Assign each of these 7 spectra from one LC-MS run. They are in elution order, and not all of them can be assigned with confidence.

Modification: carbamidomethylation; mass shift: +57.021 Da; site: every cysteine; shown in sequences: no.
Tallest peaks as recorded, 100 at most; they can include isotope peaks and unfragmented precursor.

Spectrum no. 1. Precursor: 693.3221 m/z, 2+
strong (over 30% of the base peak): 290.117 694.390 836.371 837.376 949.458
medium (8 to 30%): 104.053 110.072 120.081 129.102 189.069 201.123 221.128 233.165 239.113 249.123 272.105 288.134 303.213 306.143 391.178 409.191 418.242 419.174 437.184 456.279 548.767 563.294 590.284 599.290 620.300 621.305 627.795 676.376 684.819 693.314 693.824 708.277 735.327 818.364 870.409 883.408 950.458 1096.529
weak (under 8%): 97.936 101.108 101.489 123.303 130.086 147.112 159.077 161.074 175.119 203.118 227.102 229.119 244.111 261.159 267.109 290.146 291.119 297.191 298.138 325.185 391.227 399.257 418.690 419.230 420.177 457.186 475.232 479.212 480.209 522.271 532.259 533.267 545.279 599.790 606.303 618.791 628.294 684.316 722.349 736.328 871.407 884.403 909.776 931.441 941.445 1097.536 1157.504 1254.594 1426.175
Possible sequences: {"MGTFITDSDDRK": 0.99}
Source protein: Uncharacterized protein (NEMVEDRAFT_v1g208719, A7S971)
Termini: one end was not made by the enzyme
Residues whose order the peaks leave open: S8-D9
Ions assigned: 836.371 = y7, 949.458 = y8, 290.117 = b3, 837.376 = y7 13C, 272.105 = b3-H2O, 735.327 = y6, 303.213 = y2, 419.174 = b4-H2O, 620.300 = y5, 418.242 = y3, 950.458 = y8 13C, 120.081 = imm F, 189.069 = b2, 104.053 = imm M, 1096.529 = y9, 409.191 = a4, 233.165 = int(FI-CO), 599.290 = y10 2+, 288.134 = int(GTF-H2O), 129.102 = y1-H2O, 548.767 = y9 2+, 221.128 = int(TF-CO), 627.795 = y11 2+, 249.123 = int(TF), 437.184 = b4, 818.364 = y7-H2O, 306.143 = int(GTF), 590.284 = y10-H2O 2+, 621.305 = y5 13C, 1254.594 = y11, 419.230 = int(GTFI), 475.232 = y8 2+, 532.259 = b5-H2O, 684.316 = precursor-H2O 2+, 420.177 = b4-H2O 13C, 291.119 = b3 13C, 261.159 = int(FI), 736.328 = y6 13C, 599.790 = y10 2+ 13C, 1097.536 = y9 13C, 628.294 = y11 2+ 13C, 533.267 = b5-H2O 13C, 931.441 = y8-H2O, 147.112 = y1, 618.791 = y11-H2O 2+, 418.690 = y7 2+, 159.077 = int(GT), 101.108 = imm K, 161.074 = a2, 130.086 = y1-NH3

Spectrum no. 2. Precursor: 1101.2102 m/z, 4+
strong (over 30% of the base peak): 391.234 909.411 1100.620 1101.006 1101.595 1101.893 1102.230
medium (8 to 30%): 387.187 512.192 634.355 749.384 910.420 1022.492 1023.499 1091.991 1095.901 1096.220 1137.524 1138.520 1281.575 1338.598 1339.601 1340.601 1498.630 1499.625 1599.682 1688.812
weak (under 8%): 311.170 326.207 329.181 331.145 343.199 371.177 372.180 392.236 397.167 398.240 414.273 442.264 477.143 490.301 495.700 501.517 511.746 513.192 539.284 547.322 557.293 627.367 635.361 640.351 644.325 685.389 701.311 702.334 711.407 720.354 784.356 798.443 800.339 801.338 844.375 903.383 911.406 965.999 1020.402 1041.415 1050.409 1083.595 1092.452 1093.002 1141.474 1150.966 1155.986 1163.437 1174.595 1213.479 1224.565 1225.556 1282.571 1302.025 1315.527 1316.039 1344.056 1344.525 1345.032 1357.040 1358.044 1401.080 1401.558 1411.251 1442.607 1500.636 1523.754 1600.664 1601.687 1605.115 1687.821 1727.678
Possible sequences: {"AVTGLDYGCDQYHKDCSEPLCCGLTCGGSDICDSGVFPK with an M+3 precursor": 0.80, "AVTGLDYGCDQ(deam)YHKDCSEPLCCGLTCGGSDICDSGVFPK with an M+2 precursor": 0.20}
Source protein: MAM and LDL-receptor class A domain-containing protein (NEMVEDRAFT_v1g239043, A7RL31)
Ions assigned (top candidate): 909.411 = y8, 391.234 = y3, 1338.598 = y13, 910.420 = y8 13C, 634.355 = y6, 1137.524 = y10, 1498.630 = y14, 1339.601 = y13 13C, 1022.492 = y9, 749.384 = y7, 387.187 = int(TGLD), 1499.625 = y14 13C, 1340.601 = y13 13C2, 1281.575 = y12, 1138.520 = y10 13C, 1023.499 = y9 13C, 1599.682 = y15, 635.361 = y6 13C, 442.264 = b5, 1500.636 = y14 13C2, 1282.571 = y12 13C, 392.236 = y3 13C, 1141.474 = y21-H2O 2+, 557.293 = b6, 1050.409 = b18 2+, 1224.565 = y11, 547.322 = y5, 701.311 = int(PLCCGL), 1315.527 = b22 2+, 1041.415 = b18-H2O 2+, 800.339 = y15 2+, 1316.039 = b22 2+ 13C, 371.177 = int(PLC), 490.301 = y4, 329.181 = b4, 539.284 = b6-H2O, 414.273 = a5, 720.354 = b7, 331.145 = int(CGL), 511.746 = y9 2+, 311.170 = b4-H2O

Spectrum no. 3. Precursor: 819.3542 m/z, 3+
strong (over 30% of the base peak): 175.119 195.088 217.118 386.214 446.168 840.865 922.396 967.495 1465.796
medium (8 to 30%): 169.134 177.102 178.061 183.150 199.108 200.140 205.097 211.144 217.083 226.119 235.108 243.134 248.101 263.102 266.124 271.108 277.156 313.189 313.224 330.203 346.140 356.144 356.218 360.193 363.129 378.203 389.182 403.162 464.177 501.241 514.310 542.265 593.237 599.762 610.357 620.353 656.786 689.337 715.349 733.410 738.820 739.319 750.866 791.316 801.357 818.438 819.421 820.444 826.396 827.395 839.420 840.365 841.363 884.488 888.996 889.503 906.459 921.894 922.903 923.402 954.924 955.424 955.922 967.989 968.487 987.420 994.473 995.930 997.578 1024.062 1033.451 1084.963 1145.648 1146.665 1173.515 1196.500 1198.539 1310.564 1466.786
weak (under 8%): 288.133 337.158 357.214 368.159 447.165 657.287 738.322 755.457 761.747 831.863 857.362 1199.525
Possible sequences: {"WTDGSPVDWTHWWNGEPNDR with an M+1 precursor": 0.90}
Source protein: Macrophage mannose receptor 1-like (NEMVEDRAFT_v1g238062, A7RGE1)
Residues whose order the peaks leave open: W1-T2, G4-S5, P6-T10, N14-E16, P17-D19
Ions assigned: 175.119 = y1, 501.241 = y4, 954.924 = y15 2+, 987.420 = y8, 955.424 = y15 2+ 13C, 1173.515 = y9, 801.357 = y7, 1310.564 = y10, 403.162 = b3, 955.922 = y15 2+ 13C2, 288.133 = b2

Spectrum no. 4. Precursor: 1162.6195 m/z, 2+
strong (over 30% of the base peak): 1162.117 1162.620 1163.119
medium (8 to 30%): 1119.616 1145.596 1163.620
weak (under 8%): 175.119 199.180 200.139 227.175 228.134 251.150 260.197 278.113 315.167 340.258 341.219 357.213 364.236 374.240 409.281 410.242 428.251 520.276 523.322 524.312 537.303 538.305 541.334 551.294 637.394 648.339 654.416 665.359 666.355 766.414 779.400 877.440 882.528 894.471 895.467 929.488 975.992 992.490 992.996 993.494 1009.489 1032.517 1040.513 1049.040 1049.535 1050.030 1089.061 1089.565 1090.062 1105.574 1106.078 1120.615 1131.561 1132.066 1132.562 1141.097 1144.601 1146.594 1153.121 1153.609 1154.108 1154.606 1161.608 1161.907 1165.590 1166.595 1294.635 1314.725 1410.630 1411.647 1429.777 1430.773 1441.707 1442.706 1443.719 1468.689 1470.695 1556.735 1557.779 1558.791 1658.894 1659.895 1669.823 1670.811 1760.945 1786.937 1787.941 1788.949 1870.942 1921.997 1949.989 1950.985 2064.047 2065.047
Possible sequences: {"ILLNSLLDFERDQTQYNLK with an M+1 precursor": 0.99}
Residues whose order the peaks leave open: N4-S5
Ions assigned: 1162.620 = precursor 2+ 13C, 1163.119 = precursor 2+ 13C2, 1162.117 = precursor 2+, 1163.620 = precursor 2+ 13C3, 1154.108 = precursor-NH3 2+ 13C, 1153.609 = precursor-NH3 2+, 227.175 = b2, 374.240 = y3, 537.303 = y4, 1441.707 = y11, 199.180 = a2, 1154.606 = precursor-NH3 2+ 13C2, 894.471 = y7, 1556.735 = y12, 1442.706 = y11 13C, 260.197 = y2, 1049.535 = y17 2+ 13C, 541.334 = b5, 1659.895 = b14 13C, 1429.777 = b12, 1787.941 = b15 13C, 1430.773 = b12 13C, 1669.823 = y13, 654.416 = b6, 1153.121 = precursor-H2O 2+, 1049.040 = y17 2+, 1950.985 = b16 13C, 1786.937 = b15, 992.996 = y16 2+ 13C, 1949.989 = b16, 315.167 = int(LNS), 1050.030 = y17 2+ 13C2, 357.213 = y3-NH3, 1089.565 = b18 2+ 13C, 766.414 = y6, 523.322 = b5-H2O, 1090.062 = b18 2+ 13C2, 882.528 = b8, 428.251 = int(LLNS), 228.134 = int(LN), 992.490 = y16 2+, 2065.047 = b17 13C, 1165.590 = y9, 1658.894 = b14, 637.394 = b6-NH3, 648.339 = y5-NH3, 2064.047 = b17, 340.258 = b3, 520.276 = y4-NH3, 993.494 = y16 2+ 13C2, 665.359 = y5, 341.219 = int(LLN), 538.305 = y4 13C, 278.113 = int(YN), 1443.719 = y11 13C2, 1921.997 = a16, 1314.725 = b11, 1032.517 = b17 2+, 895.467 = y7 13C, 524.312 = b5-NH3, 1788.949 = b15 13C2, 1105.574 = y18 2+, 1009.489 = y8, 1294.635 = y10, 1106.078 = y18 2+ 13C, 1089.061 = b18 2+, 877.440 = y7-NH3, 1040.513 = y17-NH3 2+, 1166.595 = y9 13C, 200.139 = int(LN-CO)

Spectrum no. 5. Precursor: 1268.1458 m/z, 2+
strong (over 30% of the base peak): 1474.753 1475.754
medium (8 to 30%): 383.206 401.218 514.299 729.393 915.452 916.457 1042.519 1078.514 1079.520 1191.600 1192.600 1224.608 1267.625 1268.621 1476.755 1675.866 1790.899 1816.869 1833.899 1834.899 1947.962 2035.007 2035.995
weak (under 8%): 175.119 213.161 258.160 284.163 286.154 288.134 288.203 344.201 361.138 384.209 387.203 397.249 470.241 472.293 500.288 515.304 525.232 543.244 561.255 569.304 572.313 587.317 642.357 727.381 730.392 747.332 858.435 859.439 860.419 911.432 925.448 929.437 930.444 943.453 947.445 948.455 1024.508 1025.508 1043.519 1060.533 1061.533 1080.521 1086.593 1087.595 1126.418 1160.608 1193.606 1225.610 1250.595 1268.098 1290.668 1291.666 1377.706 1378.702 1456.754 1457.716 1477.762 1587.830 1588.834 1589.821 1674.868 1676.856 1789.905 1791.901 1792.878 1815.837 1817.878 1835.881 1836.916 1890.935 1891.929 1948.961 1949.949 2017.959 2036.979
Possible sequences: {"ITWVSGTDSLPSVLYGESQPEIR with an M+1 precursor": 0.99}
Source protein: Purple acid phosphatase (NEMVEDRAFT_v1g136508, A7SXA0)
Residues whose order the peaks leave open: I1-W3, P20-E21
Ions assigned: 1474.753 = y13, 1475.754 = y13 13C, 514.299 = y4, 1476.755 = y13 13C2, 1191.600 = y10, 915.452 = y8, 383.206 = b3-H2O, 1078.514 = y9, 1790.899 = y16 13C, 729.393 = y6, 2035.995 = y19 13C, 2035.007 = y19, 1192.600 = y10 13C, 1042.519 = b10-H2O, 1079.520 = y9 13C, 916.457 = y8 13C, 401.218 = b3, 1675.866 = y15 13C, 1947.962 = y18, 1674.868 = y15, 1789.905 = y16, 1791.901 = y16 13C2, 1948.961 = y18 13C, 288.203 = y2, 929.437 = b9-H2O, 175.119 = y1, 515.304 = y4 13C, 1587.830 = y14, 500.288 = b4, 258.160 = int(WV-CO), 1588.834 = y14 13C, 472.293 = a4, 947.445 = b9, 1043.519 = b10-H2O 13C, 1377.706 = y12, 384.209 = b3-H2O 13C, 1060.533 = b10, 569.304 = b5-H2O, 1456.754 = b14, 288.134 = int(TW), 1290.668 = y11, 1949.949 = y18 13C2, 286.154 = int(WV), 930.444 = b9-H2O 13C, 730.392 = y6 13C, 1890.935 = y17, 858.435 = y7, 1891.929 = y17 13C, 1193.606 = y10 13C2, 1061.533 = b10 13C, 1676.856 = y15 13C2, 1477.762 = y13 13C3, 727.381 = b7-H2O, 1457.716 = y13-NH3, 1291.666 = y11 13C, 387.203 = int(TWV), 642.357 = y5, 213.161 = int(VL), 2017.959 = y19-NH3, 361.138 = int(SGTD), 587.317 = b5, 1378.702 = y12 13C, 860.419 = b8, 1080.521 = y9 13C2, 948.455 = b9 13C, 859.439 = y7 13C

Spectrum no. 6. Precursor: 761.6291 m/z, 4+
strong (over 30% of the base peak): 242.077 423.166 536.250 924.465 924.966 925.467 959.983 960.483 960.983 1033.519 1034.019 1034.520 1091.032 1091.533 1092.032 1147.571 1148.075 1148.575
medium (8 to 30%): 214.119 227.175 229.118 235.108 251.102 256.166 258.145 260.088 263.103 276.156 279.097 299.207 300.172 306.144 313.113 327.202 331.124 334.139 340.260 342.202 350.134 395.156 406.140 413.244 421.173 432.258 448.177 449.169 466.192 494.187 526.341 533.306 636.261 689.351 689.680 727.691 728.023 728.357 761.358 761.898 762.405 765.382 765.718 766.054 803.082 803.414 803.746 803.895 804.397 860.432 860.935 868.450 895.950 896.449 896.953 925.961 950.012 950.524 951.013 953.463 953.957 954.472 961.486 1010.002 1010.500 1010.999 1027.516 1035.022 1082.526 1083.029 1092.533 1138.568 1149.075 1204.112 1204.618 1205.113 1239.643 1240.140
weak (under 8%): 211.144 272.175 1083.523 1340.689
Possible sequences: {"GSDYAAALLDFAGALHELAETRHELDEK with an M+1 precursor": 0.98}
Source protein: Uncharacterized protein (NEMVEDRAFT_v1g160716, A7RMW0)
Residues whose order the peaks leave open: G1-D3, Y4-A5, H16-E17, L18-E20, T21-D26, E27-K28
Ions assigned: 1091.533 = y19 2+ 13C, 1091.032 = y19 2+, 924.465 = y16 2+, 1092.032 = y19 2+ 13C2, 924.966 = y16 2+ 13C, 1148.075 = y20 2+ 13C, 1034.019 = y18 2+ 13C, 1147.571 = y20 2+, 1033.519 = y18 2+, 959.983 = y17 2+, 960.483 = y17 2+ 13C, 1148.575 = y20 2+ 13C2, 925.467 = y16 2+ 13C2, 242.077 = b3-H2O, 960.983 = y17 2+ 13C2, 1034.520 = y18 2+ 13C2, 1092.533 = y19 2+ 13C3, 251.102 = int(DY-CO), 260.088 = b3, 256.166 = int(AAL), 765.718 = y20 3+ 13C, 804.397 = y13 2+ 13C, 235.108 = int(YA), 895.950 = y15 2+, 276.156 = y2, 765.382 = y20 3+, 803.895 = y13 2+, 1149.075 = y20 2+ 13C3, 214.119 = int(AAA), 227.175 = int(LL), 258.145 = y2-H2O, 1204.618 = y21 2+ 13C, 860.432 = y14 2+, 494.187 = b5, 766.054 = y20 3+ 13C2, 728.023 = y19 3+ 13C, 896.449 = y15 2+ 13C, 961.486 = y17 2+ 13C3, 727.691 = y19 3+, 689.351 = y18 3+, 1204.112 = y21 2+, 1035.022 = y18 2+ 13C3, 327.202 = int(AAAL), 860.935 = y14 2+ 13C, 1082.526 = y19-NH3 2+, 803.414 = y21 3+ 13C, 279.097 = int(DY), 342.202 = int(LLD), 1138.568 = y9-H2O, 803.082 = y21 3+, 350.134 = int(DYA), 689.680 = y18 3+ 13C, 1240.140 = y22 2+ 13C, 1027.516 = y8, 925.961 = y16 2+ 13C3, 636.261 = b7, 306.144 = int(YAA), 1205.113 = y21 2+ 13C2, 421.173 = int(DYAA), 803.746 = y21 3+ 13C2, 728.357 = y19 3+ 13C2, 334.139 = int(DFA), 466.192 = a5, 896.953 = y15 2+ 13C2, 229.118 = int(LD), 1239.643 = y22 2+, 1083.029 = y19-NH3 2+ 13C, 263.103 = int(DF), 1340.689 = y11, 1083.523 = y19-NH3 2+ 13C2

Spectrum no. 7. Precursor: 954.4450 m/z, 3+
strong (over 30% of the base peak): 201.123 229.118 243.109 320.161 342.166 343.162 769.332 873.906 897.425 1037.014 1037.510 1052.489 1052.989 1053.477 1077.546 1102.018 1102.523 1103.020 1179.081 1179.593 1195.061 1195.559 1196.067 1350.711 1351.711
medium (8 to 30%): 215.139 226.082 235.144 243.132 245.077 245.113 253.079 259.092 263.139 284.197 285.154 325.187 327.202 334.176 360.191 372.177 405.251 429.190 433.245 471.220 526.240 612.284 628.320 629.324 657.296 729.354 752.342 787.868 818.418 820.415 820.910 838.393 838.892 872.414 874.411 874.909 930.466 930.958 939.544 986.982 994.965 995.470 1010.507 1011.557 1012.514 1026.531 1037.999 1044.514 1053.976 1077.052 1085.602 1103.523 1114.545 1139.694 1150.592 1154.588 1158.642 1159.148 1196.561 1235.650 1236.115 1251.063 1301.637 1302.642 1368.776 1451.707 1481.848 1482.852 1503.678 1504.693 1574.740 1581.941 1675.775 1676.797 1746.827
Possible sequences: {"DINQWVDELATASDQYLKNEYGMR with an M+2 precursor": 0.99}
Residues whose order the peaks leave open: D1-I2, S13-D14, Q15-Y16, N19-E20, Y21-R24
Ions assigned: 201.123 = a2, 1102.523 = y19 2+ 13C, 1052.989 = y18 2+ 13C, 1102.018 = y19 2+, 1052.489 = y18 2+, 1103.020 = y19 2+ 13C2, 1196.067 = y20 2+ 13C2, 1195.559 = y20 2+ 13C, 1037.014 = b18-H2O 2+, 1195.061 = y20 2+, 873.906 = y15 2+, 897.425 = y7, 229.118 = b2, 343.162 = b3, 1037.510 = b18-H2O 2+ 13C, 769.332 = y6, 1010.507 = y8, 930.466 = y16 2+, 1196.561 = y20 2+ 13C3, 995.470 = y17 2+ 13C, 1503.678 = y12, 874.909 = y15 2+ 13C2, 1574.740 = y13, 874.411 = y15 2+ 13C, 1746.827 = y15, 1504.693 = y12 13C, 526.240 = y4, 838.393 = y14 2+, 471.220 = b4, 429.190 = int(NQW), 1301.637 = y10, 838.892 = y14 2+ 13C, 1302.642 = y10 13C, 405.251 = int(YLK), 1103.523 = y19 2+ 13C3, 1675.775 = y14, 994.965 = y17 2+, 787.868 = y13 2+, 657.296 = b5, 752.342 = y12 2+

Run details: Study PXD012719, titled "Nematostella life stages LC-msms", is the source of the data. The analysed material came from Nematostella vectensis. Enzymatic digestion was performed using trypsin. Fragment spectra were generated by HCD and measured on Q Exactive.